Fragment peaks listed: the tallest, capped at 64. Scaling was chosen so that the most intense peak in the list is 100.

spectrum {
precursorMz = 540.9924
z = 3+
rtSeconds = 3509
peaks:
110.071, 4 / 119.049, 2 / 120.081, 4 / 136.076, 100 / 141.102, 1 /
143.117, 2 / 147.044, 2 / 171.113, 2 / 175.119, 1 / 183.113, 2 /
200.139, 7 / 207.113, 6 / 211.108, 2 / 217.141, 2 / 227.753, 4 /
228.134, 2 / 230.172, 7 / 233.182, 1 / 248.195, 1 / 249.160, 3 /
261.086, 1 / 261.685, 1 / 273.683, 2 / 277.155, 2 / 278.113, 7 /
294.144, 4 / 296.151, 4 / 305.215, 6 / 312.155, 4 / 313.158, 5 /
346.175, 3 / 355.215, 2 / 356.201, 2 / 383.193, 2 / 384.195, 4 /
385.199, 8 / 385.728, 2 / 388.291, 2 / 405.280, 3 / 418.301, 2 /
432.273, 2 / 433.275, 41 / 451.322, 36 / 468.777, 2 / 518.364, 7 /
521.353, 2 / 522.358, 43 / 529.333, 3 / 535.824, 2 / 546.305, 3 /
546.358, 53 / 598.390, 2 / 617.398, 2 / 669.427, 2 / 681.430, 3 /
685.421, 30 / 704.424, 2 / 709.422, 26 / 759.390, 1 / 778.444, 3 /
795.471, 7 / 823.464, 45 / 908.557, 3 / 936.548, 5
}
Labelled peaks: 451.32 y1 +K[+304.2071], 522.36 y2 +A, 261.69 y2 2+, 685.42 y3 +Y, 433.28 b1 +[+304.2071]-Q, 546.36 b2 +L, 709.42 b3 +Y, 823.46 b4 +N, 936.55 b5 +I, 529.33 b2-NH3, 405.28 a1, 518.36 a2, 681.43 a3, 795.47 a4, 908.56 a5, 200.14 internal-NI-CO, 228.13 internal-NI, 249.16 internal-LY-CO, 277.16 internal-LY, 278.11 internal-YN, 136.08 immonium Y, 305.22 tag ion
Putative peptide: [+304.2071]-QLYNIYAK[+304.2071] (confidence 0.99)
Mods: a TMTpro tag on the N-terminus and a TMTpro tag on K8; Chemical formula: C64[13C]14H123N13[15N]4O19; Theoretical neutral mass: 1619.9532 Da; Explained intensity: 79%; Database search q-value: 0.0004; From protein: ATP-dependent Clp protease proteolytic subunit, mitochondrial (CLPP, Q16740); Protein's organism: Homo sapiens; Residues the ladder does not order: none

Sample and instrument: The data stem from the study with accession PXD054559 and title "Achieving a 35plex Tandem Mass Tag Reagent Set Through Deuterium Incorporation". The sample under study is from Homo sapiens. Sample details: material: cells. Proteins were cut into peptides with trypsin. Which fragmentation method? HCD.